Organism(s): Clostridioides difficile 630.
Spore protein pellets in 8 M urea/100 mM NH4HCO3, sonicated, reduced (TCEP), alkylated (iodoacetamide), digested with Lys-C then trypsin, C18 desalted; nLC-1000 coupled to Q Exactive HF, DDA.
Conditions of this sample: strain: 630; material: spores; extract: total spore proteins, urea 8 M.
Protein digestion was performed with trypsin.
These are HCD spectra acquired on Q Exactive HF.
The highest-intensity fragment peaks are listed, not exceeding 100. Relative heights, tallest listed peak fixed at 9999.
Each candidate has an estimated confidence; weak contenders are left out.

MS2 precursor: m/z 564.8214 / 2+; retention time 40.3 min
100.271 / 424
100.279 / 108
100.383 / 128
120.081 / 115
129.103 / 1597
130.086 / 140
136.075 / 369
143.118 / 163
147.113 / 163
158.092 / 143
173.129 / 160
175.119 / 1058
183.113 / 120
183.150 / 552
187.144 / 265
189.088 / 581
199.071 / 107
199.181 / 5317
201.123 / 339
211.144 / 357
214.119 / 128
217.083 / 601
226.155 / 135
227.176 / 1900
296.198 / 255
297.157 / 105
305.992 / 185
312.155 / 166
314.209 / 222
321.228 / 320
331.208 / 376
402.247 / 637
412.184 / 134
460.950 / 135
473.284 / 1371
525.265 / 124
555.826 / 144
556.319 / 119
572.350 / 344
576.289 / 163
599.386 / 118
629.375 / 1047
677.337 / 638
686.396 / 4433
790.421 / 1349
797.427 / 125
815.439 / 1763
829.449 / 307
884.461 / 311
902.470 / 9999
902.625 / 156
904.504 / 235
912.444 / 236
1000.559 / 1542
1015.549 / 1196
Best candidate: ILSEGGVAAGVR, 99%
PTMs: none
Molecular formula: C48H85N15O16
Error: -1.4 ppm
Matched intensity: 75%
Bond coverage: 10 of 11
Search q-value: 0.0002
Order not fixed by the main ion series: G10-V11
Assignments:
y1 175.119
y3 331.208
y4 402.247
y5 473.284
y6 572.350
y7 629.375
y8 686.396
y9 815.439
y10 902.470
y11 1015.549
b2 227.176
b3 314.209
y1-NH3 158.092
y9-H2O 797.427
y10-H2O 884.461
b3-H2O 296.198
a2 199.181
LS-CO internal 173.129
LS-H2O internal 183.113
SE-CO internal 189.088
SE-H2O internal 199.071
LS internal 201.123
GGV internal 214.119
SE internal 217.083